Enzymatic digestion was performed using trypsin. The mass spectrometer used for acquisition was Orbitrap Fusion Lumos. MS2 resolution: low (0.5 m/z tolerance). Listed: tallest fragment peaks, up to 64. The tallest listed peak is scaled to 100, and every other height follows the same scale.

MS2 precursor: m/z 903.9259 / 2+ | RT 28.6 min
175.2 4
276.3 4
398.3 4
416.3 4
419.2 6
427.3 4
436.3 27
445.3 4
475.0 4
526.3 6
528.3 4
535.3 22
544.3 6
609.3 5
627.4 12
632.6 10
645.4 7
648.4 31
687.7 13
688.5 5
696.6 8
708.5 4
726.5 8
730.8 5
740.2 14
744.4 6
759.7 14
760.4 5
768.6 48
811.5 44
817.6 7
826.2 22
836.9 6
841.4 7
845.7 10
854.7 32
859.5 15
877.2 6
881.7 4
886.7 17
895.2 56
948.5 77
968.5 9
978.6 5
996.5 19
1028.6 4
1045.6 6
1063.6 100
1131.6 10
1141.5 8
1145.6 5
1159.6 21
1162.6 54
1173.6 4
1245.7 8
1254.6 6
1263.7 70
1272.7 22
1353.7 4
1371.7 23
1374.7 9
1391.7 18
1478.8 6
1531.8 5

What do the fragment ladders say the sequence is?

With a charge of 2+, the precursor at m/z 903.9259 amounts to 1805.837 Da as a neutral molecule.

From a start of water plus a proton (19.018), the y ions read from the C-terminal end:
y1 175.2: +156.2 = R
y2 276.3: +101.1 = T
y3 436.3: +160.0 = C(+57.02)
y4 535.3: +99.0 = V
y5 648.4: +113.1 = L/I
y6 811.5: +163.1 = Y
y7 948.5: +137.0 = H
y8 1063.6: +115.1 = D
y9 1162.6: +99.0 = V
y10 1263.7: +101.1 = T
y11 1391.7: +128.0 = K/Q
y12 1478.8: +87.1 = S
Subtract the last y ion from the whole peptide (MH+): 328.0 = residues not identified by this step

b ladder from the N-terminus, baseline proton = 1.007:
b? 416.3: +415.3 = residues not identified by this step
b? 544.3: +128.0 = K/Q
b? 645.4: +101.1 = T
b? 744.4: +99.0 = V
b? 859.5: +115.1 = D
b? 996.5: +137.0 = H
b? 1159.6: +163.1 = Y
b? 1272.7: +113.1 = L/I
b? 1371.7: +99.0 = V
b? 1531.8: +160.1 = C(+57.02)
From the last b ion to the whole peptide (MH+ - H2O): 257.0 = possibly A + W, or C(+57.02) + P, or E + K/Q, or R + T (order not shown)

Sequence with mass gaps: [gap 328.0]S(K/Q)TVDHYLVC(+57.02)TR. I and L are not distinguished.

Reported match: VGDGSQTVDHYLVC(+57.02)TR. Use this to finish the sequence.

328.0 Da is VGDG, whose residues add up to 328.138.
The peptide's calculated mass is 1805.837 Da.

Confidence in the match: 0.99
Peak identities:
* 175.2 = y1 +R
* 276.3 = y2 +T
* 436.3 = y3 +C(+57.02)
* 535.3 = y4 +V
* 648.4 = y5 +L
* 811.5 = y6 +Y
* 948.5 = y7 +H
* 1063.6 = y8 +D
* 1162.6 = y9 +V
* 1263.7 = y10 +T
* 632.6 = y10++
* 1391.7 = y11 +Q
* 696.6 = y11++
* 1478.8 = y12 +S
* 740.2 = y12++
* 768.6 = y13++ +G
* 826.2 = y14++ +D
* 854.7 = y15++ +G
* 416.3 = b5
* 544.3 = b6 +Q
* 645.4 = b7 +T
* 744.4 = b8 +V
* 859.5 = b9 +D
* 996.5 = b10 +H
* 1159.6 = b11 +Y
* 1272.7 = b12 +L
* 1371.7 = b13 +V
* 1531.8 = b14 +C(+57.02)
* 419.2 = y3-NH3
* 1045.6 = y8-H2O
* 1145.6 = y9-NH3
* 1245.7 = y10-H2O
* 1374.7 = y11-NH3
* 687.7 = y11-H2O++
* 759.7 = y13-H2O++
* 845.7 = y15-H2O++
* 398.3 = b5-H2O
* 526.3 = b6-H2O
* 627.4 = b7-H2O
* 726.5 = b8-H2O
* 841.4 = b9-H2O
* 978.6 = b10-H2O
* 1141.5 = b11-H2O
* 1254.6 = b12-H2O
* 1353.7 = b13-H2O
* 968.5 = a10
* 1131.6 = a11
* 895.2 = precursor-H2O++